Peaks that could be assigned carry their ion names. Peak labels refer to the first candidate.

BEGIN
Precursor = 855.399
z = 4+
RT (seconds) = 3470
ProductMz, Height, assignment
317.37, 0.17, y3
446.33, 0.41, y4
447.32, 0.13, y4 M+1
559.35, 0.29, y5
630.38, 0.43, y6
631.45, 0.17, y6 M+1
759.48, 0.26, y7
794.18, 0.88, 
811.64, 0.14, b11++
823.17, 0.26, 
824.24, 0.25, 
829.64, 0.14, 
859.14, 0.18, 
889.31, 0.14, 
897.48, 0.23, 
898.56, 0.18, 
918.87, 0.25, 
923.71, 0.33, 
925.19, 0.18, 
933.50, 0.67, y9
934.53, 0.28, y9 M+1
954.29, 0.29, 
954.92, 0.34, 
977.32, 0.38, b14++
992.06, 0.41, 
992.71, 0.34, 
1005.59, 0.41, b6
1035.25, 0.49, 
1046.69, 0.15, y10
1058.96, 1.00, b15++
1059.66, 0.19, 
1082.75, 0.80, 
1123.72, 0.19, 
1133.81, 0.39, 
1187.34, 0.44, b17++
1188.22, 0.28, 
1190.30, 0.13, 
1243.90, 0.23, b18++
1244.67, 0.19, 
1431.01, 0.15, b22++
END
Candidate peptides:
  (+304.21)-VDEFPLC(+57.02)GH(+15.99)M(+15.99)VSDEYEQLSSEALEAAR (0.30)
  (+304.21)-VDEFP(+15.99)LC(+57.02)GHM(+15.99)VSDEYEQLSSEALEAAR (0.05)
The fragments leave the site open.
Measured neutral mass: 3417.567 Da

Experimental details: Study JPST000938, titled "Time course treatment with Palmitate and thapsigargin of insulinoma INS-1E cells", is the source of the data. organism=Rattus rattus. Experimental condition: material: INS-1E insulinoma cells; strain: INS-1E. Proteins were proteolysed with trypsin. For these measurements the instrument was LTQ Orbitrap Velos and fragmentation was done by CID. Fragment tolerance: 0.5 m/z.